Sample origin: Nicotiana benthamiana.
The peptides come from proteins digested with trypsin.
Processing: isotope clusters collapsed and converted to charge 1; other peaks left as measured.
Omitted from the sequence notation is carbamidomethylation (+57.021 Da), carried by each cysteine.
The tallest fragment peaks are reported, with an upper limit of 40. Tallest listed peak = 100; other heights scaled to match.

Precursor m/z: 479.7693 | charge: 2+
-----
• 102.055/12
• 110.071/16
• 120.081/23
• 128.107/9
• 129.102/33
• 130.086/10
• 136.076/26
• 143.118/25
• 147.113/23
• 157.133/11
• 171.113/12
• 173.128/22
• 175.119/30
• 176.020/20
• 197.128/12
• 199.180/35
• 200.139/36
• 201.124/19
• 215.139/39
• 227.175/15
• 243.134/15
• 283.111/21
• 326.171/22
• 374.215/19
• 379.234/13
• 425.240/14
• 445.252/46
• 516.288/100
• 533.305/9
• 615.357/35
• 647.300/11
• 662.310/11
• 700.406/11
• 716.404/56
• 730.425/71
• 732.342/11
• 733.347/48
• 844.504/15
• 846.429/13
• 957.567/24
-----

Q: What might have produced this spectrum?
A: ELTVAAAAGR - almost certain

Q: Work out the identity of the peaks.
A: 102.055 (a1), 175.119 (y1), 215.139 (a2), 243.134 (b2), 326.171 (b3-H2O), 374.215 (y4), 425.240 (b4-H2O), 445.252 (y5), 516.288 (y6), 615.357 (y7), 716.404 (y8)

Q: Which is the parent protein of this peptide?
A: Probable helicase DDB_G0274399 (LOC104214519, A0A1U7V2P0, Nicotiana sylvestris), residues 894 to 903; the same sequence is also encoded elsewhere (other genes: 2).

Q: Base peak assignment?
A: That's y6 at m/z 516.288, in other words the last 6 residues (AAAAGR), charge 1+.